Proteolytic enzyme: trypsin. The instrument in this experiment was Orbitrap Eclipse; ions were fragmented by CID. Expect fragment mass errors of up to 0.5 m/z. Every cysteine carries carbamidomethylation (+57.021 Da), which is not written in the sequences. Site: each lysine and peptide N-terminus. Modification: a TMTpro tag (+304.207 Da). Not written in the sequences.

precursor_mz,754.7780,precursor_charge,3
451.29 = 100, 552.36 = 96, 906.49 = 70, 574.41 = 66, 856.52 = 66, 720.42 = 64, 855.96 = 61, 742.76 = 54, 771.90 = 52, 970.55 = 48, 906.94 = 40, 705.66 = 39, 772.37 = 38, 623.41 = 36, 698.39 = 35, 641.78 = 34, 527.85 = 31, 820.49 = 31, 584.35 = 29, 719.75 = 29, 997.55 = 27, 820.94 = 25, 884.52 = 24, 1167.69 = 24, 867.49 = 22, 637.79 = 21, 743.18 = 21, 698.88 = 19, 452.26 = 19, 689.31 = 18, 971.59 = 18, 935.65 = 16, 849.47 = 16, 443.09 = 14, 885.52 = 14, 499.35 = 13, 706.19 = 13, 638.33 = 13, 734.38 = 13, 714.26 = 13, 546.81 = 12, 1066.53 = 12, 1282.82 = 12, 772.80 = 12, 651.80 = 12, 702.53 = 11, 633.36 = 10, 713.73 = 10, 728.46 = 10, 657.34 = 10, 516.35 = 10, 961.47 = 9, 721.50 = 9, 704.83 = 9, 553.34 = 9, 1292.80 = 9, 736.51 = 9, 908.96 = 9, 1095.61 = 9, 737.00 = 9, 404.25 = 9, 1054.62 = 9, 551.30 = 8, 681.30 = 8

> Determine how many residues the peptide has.
16 amino acid residues.

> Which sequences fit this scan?
VAVPNVIGLDIDEATK (99%)

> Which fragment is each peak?
y1 451.29
y2 552.36
b15²⁺ 906.49
b3 574.41
b14²⁺ 855.96
y3 623.41
b11²⁺ 698.39
b10²⁺ 641.78
b8²⁺ 527.85
b13²⁺ 820.49
b9²⁺ 584.35
b7 997.55
b6 884.52
b9 1167.69
y5 867.49
y1 M+1 452.26
y5-H2O 849.47
b6 M+1 885.52
y4-H2O 734.38
b10 1282.82
y2 M+1 553.34
y7 1095.61
b1 404.25
b8 1054.62